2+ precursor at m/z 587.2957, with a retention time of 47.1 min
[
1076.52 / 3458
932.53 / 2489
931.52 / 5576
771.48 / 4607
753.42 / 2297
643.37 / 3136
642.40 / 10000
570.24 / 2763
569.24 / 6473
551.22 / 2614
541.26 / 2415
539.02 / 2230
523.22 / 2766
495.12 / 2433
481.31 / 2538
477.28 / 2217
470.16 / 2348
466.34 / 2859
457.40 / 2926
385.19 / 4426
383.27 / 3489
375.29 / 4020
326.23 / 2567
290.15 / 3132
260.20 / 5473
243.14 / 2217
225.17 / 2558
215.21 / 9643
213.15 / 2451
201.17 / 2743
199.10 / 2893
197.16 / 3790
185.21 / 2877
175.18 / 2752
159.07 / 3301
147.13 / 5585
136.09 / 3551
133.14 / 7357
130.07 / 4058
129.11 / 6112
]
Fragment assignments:
129.11  y1-H2O
147.13  y1
215.21  a2
225.17  b2-H2O
243.14  b2
260.20  y2
375.29  y3
385.19  b3-H2O
457.40  y8-H2O++
466.34  y8++
642.40  y6
643.37  y6 M+1
753.42  y7-H2O
771.48  y7
931.52  y8
932.53  y8 M+1
Proposed sequence: ELC(+57.02)EGPLDLK [99%]
Molecular formula: C50H84N12O18S
Mass error: +1.8 ppm
Share of listed intensity explained: 49%
Protein: Uncharacterized protein (Tb07.21H15.440, Q57XR9)
Organism: Trypanosoma brucei
Order not shown by the fragments: E1-L2, G5-L7

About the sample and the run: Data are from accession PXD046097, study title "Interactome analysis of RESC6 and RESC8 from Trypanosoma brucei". The sample analysed here came from Trypanosoma brucei. Biotin labelling (100 µM, 20 min), mitochondrial isolation, streptavidin bead pulldown, SDS-aided on-bead precipitation and trypsin digestion; nano-LC on a 65 cm CSH C18 column, Orbitrap Fusion Lumos, DDA with HCD and ion trap MS2. Sample details: strain: procyclic form 29-13; material: mitochondrial extract; extract: streptavidin pulldown of biotinylated proteins; genotype: RESC6-TurboID, RESC14 RNAi. Proteins were proteolysed with trypsin. Fragment spectra were generated by HCD and measured on Orbitrap Fusion Lumos. MS2 resolution: low (0.5 m/z tolerance).